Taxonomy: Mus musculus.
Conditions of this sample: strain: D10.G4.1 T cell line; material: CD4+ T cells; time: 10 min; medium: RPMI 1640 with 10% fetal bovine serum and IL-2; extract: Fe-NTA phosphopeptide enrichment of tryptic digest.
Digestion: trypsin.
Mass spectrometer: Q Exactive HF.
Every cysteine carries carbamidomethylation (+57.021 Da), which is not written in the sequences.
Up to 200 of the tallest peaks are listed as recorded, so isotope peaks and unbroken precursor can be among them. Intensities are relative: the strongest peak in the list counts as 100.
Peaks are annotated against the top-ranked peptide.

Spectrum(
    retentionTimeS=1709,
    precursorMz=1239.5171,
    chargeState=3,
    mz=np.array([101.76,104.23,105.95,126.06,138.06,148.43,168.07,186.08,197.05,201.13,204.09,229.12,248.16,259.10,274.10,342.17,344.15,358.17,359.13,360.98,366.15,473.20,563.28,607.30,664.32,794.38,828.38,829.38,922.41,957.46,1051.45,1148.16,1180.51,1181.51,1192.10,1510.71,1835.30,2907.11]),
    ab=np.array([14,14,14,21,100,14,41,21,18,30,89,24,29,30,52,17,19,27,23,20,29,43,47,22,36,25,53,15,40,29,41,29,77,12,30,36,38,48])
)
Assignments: 248.16 [y2], 664.32 [y6], 922.41 [y8], 1051.45 [y9], 342.17 [b3], 828.38 [b7], 358.17 [internal-ELD]
Top candidate: [Acetyl]-ADIDNKEQS[Phospho]ELDQDLEDVEEVEEEETGEETK
Reliability: low, 60%
Not ruled out: anything else, low, 40%
Measured neutral mass: 3715.529 Da